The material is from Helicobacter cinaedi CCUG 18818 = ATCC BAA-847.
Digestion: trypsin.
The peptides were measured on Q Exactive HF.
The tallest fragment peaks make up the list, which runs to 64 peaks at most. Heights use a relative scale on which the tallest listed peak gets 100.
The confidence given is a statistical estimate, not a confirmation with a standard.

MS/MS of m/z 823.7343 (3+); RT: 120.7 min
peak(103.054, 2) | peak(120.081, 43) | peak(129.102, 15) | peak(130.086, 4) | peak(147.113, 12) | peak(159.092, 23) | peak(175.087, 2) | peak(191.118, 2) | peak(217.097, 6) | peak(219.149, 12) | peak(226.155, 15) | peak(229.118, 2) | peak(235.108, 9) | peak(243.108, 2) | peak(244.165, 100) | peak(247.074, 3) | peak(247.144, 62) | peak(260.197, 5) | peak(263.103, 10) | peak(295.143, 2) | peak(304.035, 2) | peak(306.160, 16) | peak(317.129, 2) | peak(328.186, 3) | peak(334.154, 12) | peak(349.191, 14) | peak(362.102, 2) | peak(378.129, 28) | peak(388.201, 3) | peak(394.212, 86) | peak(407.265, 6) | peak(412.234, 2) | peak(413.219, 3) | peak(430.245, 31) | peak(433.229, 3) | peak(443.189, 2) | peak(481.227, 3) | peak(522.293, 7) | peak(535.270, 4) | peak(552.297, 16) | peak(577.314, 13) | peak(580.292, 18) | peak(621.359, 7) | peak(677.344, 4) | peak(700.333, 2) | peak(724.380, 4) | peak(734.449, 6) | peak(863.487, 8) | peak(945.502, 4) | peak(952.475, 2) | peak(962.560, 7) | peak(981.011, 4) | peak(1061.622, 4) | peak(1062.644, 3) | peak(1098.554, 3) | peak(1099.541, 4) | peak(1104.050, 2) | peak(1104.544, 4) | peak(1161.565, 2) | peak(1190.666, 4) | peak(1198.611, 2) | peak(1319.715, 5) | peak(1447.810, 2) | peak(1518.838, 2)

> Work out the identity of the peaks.
  147.113 y1
  260.197 y2
  407.265 y3
  522.293 y4
  621.359 y5
  734.449 y6
  863.487 y7
  962.560 y8
  1061.622 y9
  1190.666 y10
  1319.715 y11
  1447.810 y12
  1518.838 y13
  945.502 y17²⁺
  981.011 y18²⁺
  1104.050 y20²⁺
  1161.565 y21²⁺
  263.103 b2
  378.129 b3
  129.102 y1-H2O
  130.086 y1-NH3
  235.108 a2
  243.108 internal-AGN
  328.186 internal-EVV
  362.102 internal-DDM
  120.081 imm F
  1104.544 y20²⁺ iso1

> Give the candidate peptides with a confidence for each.
  FDDMAGNAEAKEEVVEIVDFLK [99%]